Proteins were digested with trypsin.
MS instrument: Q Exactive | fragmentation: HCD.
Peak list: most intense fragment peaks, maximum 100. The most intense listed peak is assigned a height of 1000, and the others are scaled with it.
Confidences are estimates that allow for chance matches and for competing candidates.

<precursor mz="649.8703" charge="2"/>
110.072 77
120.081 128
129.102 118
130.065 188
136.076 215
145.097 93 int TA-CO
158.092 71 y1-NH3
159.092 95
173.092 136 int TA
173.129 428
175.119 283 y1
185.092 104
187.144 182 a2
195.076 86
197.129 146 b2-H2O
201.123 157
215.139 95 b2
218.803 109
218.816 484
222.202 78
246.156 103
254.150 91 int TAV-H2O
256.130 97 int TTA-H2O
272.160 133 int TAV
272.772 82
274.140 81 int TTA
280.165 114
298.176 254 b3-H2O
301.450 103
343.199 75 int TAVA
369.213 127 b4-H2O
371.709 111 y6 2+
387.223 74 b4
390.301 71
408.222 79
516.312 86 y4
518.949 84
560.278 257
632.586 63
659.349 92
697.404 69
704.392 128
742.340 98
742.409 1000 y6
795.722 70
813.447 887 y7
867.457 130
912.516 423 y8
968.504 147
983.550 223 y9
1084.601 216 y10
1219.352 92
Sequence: LTTAVAPEVLER, probability 0.99
Modifications: none
Molecular formula: C57H99N15O19
Matched intensity: 55%
Backbone bonds with an ion: 7 of 11
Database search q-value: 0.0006
Observed mass: 1297.726 Da
Stretches of unproven order: L1-T2, P7-E8, V9-E11